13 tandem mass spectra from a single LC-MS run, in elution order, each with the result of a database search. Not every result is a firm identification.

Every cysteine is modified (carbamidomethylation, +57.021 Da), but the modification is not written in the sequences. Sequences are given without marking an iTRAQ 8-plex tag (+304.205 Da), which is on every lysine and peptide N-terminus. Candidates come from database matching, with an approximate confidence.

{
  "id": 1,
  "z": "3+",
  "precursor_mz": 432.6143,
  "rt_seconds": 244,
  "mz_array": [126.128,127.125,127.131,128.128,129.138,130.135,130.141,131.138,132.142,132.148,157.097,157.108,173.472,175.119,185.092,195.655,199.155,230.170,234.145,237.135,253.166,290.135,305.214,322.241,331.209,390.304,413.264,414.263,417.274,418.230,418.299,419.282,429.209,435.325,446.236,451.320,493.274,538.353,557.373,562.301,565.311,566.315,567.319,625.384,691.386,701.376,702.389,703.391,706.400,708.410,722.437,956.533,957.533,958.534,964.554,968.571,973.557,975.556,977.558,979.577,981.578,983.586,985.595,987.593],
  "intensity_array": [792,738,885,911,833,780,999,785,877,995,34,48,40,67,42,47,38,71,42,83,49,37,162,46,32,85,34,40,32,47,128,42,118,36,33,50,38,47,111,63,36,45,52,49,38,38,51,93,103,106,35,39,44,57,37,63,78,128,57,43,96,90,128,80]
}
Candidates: unassigned

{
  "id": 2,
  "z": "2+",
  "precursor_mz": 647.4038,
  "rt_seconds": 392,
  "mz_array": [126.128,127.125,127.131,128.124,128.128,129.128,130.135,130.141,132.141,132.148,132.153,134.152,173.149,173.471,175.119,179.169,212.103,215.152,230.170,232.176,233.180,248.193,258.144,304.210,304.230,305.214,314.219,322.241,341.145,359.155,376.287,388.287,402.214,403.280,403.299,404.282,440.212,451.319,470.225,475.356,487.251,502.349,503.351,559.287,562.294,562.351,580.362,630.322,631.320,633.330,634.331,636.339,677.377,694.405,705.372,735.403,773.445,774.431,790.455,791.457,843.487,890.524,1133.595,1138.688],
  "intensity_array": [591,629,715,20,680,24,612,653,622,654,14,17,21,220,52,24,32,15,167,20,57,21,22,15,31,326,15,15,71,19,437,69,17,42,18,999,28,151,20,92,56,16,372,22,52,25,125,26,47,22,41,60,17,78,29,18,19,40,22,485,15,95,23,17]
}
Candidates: none found

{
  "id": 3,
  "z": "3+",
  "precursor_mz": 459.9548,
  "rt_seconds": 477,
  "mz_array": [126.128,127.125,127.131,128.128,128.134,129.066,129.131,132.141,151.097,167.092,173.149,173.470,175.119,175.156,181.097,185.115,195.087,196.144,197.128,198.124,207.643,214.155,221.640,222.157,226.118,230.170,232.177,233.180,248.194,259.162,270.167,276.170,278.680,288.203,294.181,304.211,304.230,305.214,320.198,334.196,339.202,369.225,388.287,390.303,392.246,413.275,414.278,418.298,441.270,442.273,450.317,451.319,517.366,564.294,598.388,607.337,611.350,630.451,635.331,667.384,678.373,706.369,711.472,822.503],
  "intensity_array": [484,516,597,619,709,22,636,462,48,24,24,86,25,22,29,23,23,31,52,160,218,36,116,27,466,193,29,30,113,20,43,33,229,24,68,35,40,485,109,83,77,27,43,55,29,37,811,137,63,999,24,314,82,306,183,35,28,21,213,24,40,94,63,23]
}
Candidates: unknown

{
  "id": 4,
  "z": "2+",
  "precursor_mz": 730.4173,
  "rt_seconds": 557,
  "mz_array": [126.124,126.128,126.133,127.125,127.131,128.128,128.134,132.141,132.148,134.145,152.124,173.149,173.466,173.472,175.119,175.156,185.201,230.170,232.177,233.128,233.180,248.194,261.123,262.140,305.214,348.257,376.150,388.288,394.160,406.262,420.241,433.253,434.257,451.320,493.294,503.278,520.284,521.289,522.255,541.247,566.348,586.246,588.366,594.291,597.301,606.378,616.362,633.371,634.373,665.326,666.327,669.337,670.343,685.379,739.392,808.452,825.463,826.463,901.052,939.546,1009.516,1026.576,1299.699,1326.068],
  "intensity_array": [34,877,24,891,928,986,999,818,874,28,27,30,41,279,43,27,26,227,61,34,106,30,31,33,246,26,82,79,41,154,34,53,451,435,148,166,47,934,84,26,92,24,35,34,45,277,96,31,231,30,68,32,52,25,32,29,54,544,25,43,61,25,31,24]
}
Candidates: {"ESIPYDK": "fairly confident, 90%"}
Ions assigned:
ion	m/z
tag ion	305.214
PYD internal	376.150
a1	406.262
b1	434.257
y1	451.320
a2	493.294
b2-H2O	503.278
b2	521.289
y2	566.348
a3	606.378
b3-H2O	616.362
b3	634.373
y4-H2O	808.452
y4	826.463
y5	939.546
b6	1009.516
y6	1026.576

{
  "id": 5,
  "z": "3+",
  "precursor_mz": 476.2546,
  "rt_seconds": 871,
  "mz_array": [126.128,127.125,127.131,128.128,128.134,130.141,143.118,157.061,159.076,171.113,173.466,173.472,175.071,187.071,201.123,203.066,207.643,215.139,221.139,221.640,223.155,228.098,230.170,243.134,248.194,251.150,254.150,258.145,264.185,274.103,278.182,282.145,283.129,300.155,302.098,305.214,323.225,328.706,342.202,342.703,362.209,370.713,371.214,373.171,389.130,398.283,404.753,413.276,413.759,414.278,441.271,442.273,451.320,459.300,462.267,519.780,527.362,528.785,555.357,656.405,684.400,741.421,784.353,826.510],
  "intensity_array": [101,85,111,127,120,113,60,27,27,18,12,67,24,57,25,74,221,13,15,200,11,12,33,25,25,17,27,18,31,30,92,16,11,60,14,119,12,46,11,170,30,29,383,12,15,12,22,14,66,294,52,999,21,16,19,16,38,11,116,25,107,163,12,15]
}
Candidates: none found

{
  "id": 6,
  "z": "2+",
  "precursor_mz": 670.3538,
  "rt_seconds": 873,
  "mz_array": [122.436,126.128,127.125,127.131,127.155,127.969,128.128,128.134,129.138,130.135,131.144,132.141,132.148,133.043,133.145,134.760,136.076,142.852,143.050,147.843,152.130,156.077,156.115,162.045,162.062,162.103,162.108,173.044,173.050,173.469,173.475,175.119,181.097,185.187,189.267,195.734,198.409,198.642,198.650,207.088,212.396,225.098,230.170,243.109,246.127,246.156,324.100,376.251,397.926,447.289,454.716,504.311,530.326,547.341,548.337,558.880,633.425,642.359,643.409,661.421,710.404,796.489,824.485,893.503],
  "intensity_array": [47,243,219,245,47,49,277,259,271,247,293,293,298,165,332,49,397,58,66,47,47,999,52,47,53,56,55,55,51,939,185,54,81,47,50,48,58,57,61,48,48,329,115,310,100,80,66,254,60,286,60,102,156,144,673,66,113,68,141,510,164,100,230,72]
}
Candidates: no peptide assigned

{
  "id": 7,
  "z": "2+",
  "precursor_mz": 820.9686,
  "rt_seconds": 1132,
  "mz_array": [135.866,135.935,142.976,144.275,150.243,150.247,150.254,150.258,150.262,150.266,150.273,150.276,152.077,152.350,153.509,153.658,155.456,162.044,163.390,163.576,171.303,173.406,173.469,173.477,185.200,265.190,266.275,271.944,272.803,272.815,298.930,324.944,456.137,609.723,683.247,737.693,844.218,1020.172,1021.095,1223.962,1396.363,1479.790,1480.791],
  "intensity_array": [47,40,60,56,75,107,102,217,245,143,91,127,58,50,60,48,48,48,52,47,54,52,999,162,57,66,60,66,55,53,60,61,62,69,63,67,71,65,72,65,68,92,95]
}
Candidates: unknown

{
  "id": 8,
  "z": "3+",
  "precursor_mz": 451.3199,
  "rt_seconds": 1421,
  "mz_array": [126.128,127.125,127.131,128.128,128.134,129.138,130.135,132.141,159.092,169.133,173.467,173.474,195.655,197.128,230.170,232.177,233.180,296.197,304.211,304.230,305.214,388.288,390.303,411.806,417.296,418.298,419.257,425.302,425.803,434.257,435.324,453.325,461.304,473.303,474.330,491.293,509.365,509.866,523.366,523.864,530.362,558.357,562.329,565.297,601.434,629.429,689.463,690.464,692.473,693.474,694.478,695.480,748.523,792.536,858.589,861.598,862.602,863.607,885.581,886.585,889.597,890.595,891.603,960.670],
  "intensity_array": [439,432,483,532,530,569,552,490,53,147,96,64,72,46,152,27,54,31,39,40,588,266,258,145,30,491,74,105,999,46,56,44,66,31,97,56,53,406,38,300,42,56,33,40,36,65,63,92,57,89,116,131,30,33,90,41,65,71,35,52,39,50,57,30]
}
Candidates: unassigned

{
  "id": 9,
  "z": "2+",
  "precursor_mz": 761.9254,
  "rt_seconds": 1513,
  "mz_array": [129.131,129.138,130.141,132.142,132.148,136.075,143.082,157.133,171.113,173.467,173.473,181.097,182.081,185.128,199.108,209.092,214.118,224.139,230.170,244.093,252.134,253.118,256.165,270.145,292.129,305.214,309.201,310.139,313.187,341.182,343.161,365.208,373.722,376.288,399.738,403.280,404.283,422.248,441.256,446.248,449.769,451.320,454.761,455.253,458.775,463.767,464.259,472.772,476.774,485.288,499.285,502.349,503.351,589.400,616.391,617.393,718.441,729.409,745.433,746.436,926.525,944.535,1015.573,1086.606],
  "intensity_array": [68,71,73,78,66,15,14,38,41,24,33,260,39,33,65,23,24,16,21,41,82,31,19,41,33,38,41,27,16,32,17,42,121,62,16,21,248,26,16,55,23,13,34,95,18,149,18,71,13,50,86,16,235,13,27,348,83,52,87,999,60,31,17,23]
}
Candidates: unassigned

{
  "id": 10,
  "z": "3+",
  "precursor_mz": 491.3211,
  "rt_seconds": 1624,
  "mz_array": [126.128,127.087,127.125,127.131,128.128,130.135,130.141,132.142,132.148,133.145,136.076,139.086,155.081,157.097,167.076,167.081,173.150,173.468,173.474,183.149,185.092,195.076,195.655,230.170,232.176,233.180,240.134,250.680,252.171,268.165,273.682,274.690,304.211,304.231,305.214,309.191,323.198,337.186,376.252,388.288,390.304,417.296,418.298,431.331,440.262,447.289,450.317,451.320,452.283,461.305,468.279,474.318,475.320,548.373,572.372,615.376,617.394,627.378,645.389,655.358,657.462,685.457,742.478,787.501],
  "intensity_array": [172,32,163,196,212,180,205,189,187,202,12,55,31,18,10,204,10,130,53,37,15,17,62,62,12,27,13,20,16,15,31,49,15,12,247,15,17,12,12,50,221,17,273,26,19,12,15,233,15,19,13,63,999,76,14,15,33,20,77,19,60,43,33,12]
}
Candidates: no reliable match

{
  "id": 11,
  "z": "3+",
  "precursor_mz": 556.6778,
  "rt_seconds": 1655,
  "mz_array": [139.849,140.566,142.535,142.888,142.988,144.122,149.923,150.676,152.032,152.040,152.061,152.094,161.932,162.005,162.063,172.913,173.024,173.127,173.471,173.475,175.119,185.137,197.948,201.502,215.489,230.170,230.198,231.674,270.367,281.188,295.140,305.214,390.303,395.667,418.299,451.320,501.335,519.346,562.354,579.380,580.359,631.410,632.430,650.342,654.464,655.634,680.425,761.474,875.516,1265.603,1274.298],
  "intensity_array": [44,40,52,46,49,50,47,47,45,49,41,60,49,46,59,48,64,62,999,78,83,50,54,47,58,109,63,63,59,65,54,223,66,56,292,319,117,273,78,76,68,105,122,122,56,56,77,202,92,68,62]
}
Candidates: {"LTLENLTQK": "confident, 99%"}
Ions assigned:
ion	m/z
tag ion	305.214
a1	390.303
b1	418.299
y1	451.320
b2-H2O	501.335
b2	519.346
y2-NH3	562.354
y2	579.380
b3	632.430
y3	680.425
b4	761.474
b5	875.516

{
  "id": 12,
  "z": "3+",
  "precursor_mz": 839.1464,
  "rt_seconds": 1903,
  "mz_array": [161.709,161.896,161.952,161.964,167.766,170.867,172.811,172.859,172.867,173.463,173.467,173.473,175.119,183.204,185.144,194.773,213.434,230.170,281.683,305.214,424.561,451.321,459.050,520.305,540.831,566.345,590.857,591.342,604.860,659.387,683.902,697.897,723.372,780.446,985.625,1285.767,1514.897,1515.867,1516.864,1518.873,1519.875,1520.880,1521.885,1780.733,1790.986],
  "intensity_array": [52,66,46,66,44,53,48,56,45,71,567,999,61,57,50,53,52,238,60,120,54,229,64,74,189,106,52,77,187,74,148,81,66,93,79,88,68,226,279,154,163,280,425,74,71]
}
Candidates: no reliable match

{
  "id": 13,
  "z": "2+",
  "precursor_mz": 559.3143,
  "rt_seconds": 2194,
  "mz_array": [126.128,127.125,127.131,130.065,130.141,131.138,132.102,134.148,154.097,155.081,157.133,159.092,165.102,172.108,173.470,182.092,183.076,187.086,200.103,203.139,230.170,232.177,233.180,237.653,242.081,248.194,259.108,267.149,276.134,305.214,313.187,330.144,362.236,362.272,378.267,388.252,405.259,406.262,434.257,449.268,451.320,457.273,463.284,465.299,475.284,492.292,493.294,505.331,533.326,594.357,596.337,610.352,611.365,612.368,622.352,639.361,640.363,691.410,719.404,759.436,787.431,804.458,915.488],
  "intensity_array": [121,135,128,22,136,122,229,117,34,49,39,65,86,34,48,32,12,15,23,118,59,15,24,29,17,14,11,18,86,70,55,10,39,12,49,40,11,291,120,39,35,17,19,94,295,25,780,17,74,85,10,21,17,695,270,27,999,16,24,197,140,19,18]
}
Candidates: not identified

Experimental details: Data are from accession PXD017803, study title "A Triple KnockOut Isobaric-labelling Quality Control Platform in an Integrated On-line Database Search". Biological source: Saccharomyces cerevisiae. Proteolytic enzyme: trypsin. The fragmentation method was HCD.